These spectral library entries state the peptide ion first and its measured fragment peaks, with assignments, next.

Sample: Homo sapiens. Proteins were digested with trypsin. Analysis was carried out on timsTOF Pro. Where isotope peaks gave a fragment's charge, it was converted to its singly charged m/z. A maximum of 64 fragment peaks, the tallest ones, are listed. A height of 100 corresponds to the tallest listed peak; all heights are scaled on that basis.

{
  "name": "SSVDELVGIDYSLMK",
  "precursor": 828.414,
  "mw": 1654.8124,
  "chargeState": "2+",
  "peaks": [[257.13, 4], [344.14, 5, "int VDE"], [358.16, 5, "int DEL"], [389.18, 20], [457.23, 12, "int VDEL"], [478.27, 7, "y4"], [482.19, 4], [489.25, 5], [500.20, 12, "b5-H2O"], [518.21, 20, "b5"], [518.29, 9], [526.25, 5], [560.29, 5], [595.28, 6], [597.28, 7], [602.32, 4], [613.28, 22, "b6-H2O"], [619.34, 10], [631.29, 18, "b6"], [641.33, 5, "y5"], [688.36, 16], [712.35, 6, "b7-H2O"], [730.37, 5, "b7"], [731.36, 8], [738.38, 5], [747.88, 6], [756.36, 24, "y6"], [759.36, 4], [774.36, 4], [780.39, 4], [787.39, 4, "b8"], [850.42, 10], [869.45, 11, "y7"], [879.48, 8], [882.42, 5], [900.43, 14], [911.46, 5], [915.49, 5], [921.45, 7], [926.47, 100, "y8"], [973.52, 4], [999.50, 5], [1025.53, 63, "y9"], [1104.52, 21], [1107.54, 4], [1112.88, 4], [1113.21, 5], [1113.56, 5], [1121.60, 4, "y10-NH3"], [1122.53, 13], [1138.62, 16, "y10"], [1140.61, 4], [1169.56, 6], [1205.59, 19], [1267.66, 9, "y11"], [1306.67, 13], [1491.75, 8], [1602.80, 7], [1653.85, 17], [1659.74, 37], [1662.88, 24], [1840.89, 6], [1864.90, 6], [2555.24, 5]]
}
Confidence: near certain

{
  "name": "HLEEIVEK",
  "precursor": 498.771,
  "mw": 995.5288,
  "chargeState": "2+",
  "peaks": [[223.16, 9, "a2"], [240.13, 4], [243.13, 3, "int LE"], [251.15, 20, "b2"], [257.14, 5], [258.10, 3], [258.14, 18, "y2-H2O"], [272.13, 3], [272.15, 5], [276.15, 6, "y2"], [318.68, 4], [349.16, 6], [352.16, 5], [359.20, 6], [362.18, 6, "b3-H2O"], [363.19, 8], [371.19, 4], [372.17, 43], [375.22, 41, "y3"], [380.19, 14, "b3"], [418.88, 4], [422.07, 3], [430.15, 4], [430.69, 3], [434.76, 3], [473.79, 5], [476.71, 5], [481.24, 10, "a4"], [485.26, 23, "int LEEI"], [488.31, 14, "y4"], [490.27, 10, "p-NH3++"], [490.73, 3], [509.23, 92, "b4"], [521.26, 5], [543.30, 4], [556.26, 6], [563.28, 4], [574.28, 10], [577.29, 4], [592.28, 6], [594.32, 27, "a5"], [600.29, 7], [617.35, 4, "y5"], [618.36, 7], [622.32, 100, "b5"], [636.29, 4], [646.23, 4], [654.36, 4], [676.25, 3], [693.39, 8, "a6"], [694.40, 17], [703.37, 8, "b6-H2O"], [704.31, 6], [707.34, 3], [710.35, 5], [721.39, 50, "b6"], [746.40, 26, "y6"], [747.39, 7], [763.24, 3], [781.43, 3], [841.48, 3, "y7-H2O"], [850.44, 8, "b7"], [859.48, 31, "y7"], [996.54, 81, "p"]]
}
Confidence: near certain